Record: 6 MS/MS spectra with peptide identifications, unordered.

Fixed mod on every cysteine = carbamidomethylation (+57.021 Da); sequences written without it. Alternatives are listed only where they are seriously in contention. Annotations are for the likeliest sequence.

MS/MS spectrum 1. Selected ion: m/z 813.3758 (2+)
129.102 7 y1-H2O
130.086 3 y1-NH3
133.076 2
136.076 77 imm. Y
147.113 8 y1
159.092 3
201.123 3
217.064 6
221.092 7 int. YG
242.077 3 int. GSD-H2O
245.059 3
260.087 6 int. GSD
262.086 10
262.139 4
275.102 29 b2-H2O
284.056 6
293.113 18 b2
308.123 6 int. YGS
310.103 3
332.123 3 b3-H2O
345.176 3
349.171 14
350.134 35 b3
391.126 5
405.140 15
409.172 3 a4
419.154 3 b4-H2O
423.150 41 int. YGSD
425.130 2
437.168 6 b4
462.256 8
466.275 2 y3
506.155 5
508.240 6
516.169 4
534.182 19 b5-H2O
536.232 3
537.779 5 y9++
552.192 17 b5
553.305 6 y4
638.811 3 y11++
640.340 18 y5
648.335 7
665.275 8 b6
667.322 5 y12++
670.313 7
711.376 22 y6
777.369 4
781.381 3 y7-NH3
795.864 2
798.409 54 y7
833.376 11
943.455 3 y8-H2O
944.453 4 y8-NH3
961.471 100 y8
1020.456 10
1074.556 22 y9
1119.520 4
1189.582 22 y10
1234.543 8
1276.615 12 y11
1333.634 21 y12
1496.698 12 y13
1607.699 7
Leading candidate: (+42.01)-SYGSDIYSASSYRK
Confidence in the match: confident
Theoretical neutral mass: 1624.7369 Da
Bond coverage: 12 of 13
Protein match: Internexin neuronal intermediate filament protein, alpha b (inab, F1Q8F1)
Organism: Danio rerio
Measured neutral mass: 1624.737 Da

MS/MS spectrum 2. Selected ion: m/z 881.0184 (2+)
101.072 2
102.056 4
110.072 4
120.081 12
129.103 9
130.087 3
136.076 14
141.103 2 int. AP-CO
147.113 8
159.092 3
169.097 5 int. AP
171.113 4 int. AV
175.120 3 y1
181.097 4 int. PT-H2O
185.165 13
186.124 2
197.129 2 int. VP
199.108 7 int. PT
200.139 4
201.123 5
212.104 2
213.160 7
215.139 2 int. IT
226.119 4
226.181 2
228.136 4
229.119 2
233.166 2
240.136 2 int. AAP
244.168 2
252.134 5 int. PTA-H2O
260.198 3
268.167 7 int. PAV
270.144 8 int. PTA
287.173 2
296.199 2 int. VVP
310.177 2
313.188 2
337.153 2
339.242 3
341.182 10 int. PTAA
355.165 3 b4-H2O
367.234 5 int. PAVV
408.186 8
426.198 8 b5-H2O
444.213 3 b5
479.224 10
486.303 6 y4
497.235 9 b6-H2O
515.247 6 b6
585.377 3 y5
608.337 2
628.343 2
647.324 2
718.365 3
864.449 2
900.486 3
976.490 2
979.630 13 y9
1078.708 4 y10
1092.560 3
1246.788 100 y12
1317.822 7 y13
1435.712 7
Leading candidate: SSPTAAPAVVPVVVPITR
Confidence in the match: fairly confident
Theoretical neutral mass: 1760.0196 Da
Bond coverage: 7 of 17
Protein match: Kinectin 1 (ktn1, E7F049)
Organism: Danio rerio
Measured neutral mass: 1760.022 Da

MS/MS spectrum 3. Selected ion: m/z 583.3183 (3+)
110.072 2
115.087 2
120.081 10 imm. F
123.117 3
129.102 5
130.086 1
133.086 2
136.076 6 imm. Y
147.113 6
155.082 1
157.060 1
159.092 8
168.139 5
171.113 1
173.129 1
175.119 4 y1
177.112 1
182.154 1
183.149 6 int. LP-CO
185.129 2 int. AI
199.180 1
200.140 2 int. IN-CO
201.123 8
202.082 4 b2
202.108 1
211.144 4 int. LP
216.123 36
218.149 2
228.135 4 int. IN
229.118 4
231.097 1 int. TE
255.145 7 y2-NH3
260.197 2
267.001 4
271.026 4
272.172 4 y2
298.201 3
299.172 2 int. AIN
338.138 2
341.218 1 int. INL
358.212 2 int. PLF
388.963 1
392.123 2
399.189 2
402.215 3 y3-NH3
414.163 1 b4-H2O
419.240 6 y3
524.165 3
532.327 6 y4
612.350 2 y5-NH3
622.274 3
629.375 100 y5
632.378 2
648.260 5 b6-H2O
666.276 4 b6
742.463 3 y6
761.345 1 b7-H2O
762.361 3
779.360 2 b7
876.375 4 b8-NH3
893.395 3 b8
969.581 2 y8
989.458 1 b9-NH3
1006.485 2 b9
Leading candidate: SNTEYAINLLPLFPR
Confidence in the match: confident
Theoretical neutral mass: 1746.9305 Da
Bond coverage: 10 of 14
Protein match: Collagen alpha-1(VII) chain isoform X1 (col7a1, A0AC58JVF0)
Organism: Danio rerio
Measured neutral mass: 1746.933 Da

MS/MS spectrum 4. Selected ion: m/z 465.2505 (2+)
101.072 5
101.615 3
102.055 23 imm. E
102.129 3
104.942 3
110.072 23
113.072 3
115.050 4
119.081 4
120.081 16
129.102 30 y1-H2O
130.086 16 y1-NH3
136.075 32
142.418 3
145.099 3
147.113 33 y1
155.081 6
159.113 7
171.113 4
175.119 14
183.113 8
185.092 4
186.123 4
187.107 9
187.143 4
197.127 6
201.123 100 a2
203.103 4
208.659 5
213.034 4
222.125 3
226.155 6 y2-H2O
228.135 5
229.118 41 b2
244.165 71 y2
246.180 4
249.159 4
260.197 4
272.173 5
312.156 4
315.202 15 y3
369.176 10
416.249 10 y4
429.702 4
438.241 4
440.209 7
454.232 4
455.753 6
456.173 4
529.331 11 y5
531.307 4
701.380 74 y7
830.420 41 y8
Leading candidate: VEGDITAPK
Confidence in the match: confident
Theoretical neutral mass: 928.4866 Da
Bond coverage: 7 of 8
Protein match: AHNAK nucleoprotein (ahnak, F1QZ50)
Organism: Danio rerio
Measured neutral mass: 928.486 Da

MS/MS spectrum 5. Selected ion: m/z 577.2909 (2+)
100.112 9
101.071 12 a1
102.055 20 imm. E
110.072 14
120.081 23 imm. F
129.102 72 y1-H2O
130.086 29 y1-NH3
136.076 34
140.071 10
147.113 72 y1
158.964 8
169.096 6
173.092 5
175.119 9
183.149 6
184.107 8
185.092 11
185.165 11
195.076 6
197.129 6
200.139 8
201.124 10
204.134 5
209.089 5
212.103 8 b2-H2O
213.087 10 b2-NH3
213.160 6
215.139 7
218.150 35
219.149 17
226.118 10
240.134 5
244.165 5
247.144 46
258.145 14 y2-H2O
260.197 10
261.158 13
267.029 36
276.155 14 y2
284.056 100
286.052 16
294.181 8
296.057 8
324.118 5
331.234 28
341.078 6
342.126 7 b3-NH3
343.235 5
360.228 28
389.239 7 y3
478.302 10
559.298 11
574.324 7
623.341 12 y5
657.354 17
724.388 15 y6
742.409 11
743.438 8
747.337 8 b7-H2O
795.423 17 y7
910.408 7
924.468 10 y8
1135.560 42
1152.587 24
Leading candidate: QTEATSFLEK
Confidence in the match: confident
Theoretical neutral mass: 1152.5663 Da
Bond coverage: 7 of 9
Measured neutral mass: 1152.567 Da

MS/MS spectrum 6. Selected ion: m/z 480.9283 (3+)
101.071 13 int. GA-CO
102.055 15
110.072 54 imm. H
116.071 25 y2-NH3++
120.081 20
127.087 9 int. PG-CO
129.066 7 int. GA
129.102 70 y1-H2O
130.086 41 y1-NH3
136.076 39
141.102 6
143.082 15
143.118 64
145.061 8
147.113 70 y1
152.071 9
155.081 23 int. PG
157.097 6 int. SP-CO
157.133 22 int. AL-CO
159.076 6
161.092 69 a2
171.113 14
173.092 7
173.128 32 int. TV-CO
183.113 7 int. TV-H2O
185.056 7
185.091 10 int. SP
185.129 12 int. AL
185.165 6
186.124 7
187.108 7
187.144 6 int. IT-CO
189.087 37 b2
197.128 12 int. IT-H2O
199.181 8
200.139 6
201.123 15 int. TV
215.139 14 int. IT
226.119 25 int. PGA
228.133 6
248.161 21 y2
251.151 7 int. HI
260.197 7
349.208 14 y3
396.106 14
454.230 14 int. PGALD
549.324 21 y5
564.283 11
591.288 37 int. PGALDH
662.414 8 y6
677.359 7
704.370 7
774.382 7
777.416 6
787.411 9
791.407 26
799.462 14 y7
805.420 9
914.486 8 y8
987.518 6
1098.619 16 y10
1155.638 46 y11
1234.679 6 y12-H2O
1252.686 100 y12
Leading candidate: TSPGALDHITVTTK
Confidence in the match: confident
Theoretical neutral mass: 1439.7620 Da
Bond coverage: 10 of 13
Protein match: Ribosome-recycling factor, mitochondrial isoform X1 (mrrf, A0AC58GJD1)
Organism: Danio rerio
Measured neutral mass: 1439.763 Da

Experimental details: The sample is from Danio rerio. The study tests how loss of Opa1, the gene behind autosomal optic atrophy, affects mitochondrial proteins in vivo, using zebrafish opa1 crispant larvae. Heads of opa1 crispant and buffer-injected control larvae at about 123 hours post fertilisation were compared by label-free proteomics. Protein cleavage by trypsin. Which instrument? Q Exactive. Where isotope peaks gave a fragment's charge, it was converted to its singly charged m/z.